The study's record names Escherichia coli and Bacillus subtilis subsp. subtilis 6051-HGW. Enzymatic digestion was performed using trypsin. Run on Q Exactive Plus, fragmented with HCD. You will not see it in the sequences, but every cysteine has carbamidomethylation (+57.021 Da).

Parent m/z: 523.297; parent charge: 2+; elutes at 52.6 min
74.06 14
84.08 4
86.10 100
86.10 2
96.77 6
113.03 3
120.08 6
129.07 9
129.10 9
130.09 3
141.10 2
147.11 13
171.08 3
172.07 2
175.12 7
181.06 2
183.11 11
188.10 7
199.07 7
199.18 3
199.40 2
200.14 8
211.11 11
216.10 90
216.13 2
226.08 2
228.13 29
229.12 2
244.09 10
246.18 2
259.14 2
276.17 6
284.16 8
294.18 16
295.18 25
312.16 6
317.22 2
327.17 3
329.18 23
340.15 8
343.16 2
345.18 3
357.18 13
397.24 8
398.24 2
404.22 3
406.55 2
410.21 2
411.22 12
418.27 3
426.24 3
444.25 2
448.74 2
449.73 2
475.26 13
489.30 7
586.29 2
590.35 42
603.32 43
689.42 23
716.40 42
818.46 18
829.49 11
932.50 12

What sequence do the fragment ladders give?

The precursor sits at m/z 523.297 with charge 2+, so the neutral mass is 1044.579 Da.

With water plus a proton (19.018) as the starting point, the y ladder from the C-terminus reads:
y1 147.11: +128.09 = K
y2 246.18: +99.07 = V
y3 317.22: +71.04 = A
y4 418.27: +101.05 = T
y5 489.30: +71.03 = A
y6 590.35: +101.05 = T
y7 689.42: +99.07 = V
y8 818.46: +129.04 = E
y9 932.50: +114.04 = N
End of the y ladder to MH+: 113.09 = L/I

b series, N-terminal residue first, counted from a proton (1.007):
b2 228.13: +227.12 = a gap, perhaps A + R, or L/I + N, or Q + V
b3 357.18: +129.05 = E

The match is INEVTATAVK (calculated mass 1044.582 Da). The masses do not tell L from I, so that choice is not read from the ladders.

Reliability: 99%
Assigned peaks: 147.11: y1, 246.18: y2, 317.22: y3, 418.27: y4, 489.30: y5, 590.35: y6, 689.42: y7, 818.46: y8, 932.50: y9, 228.13: b2, 357.18: b3, 129.10: y1-H2O, 130.09: y1-NH3, 211.11: b2-NH3, 340.15: b3-NH3, 200.14: a2, 329.18: a3, 216.10: internal-NE-CO, 226.08: internal-NE-H2O, 229.12: internal-EV, 244.09: internal-NE, 343.16: internal-NEV, 345.18: internal-TATA, 74.06: imm. T, 84.08: imm. K-NH3, 86.10: imm. L/I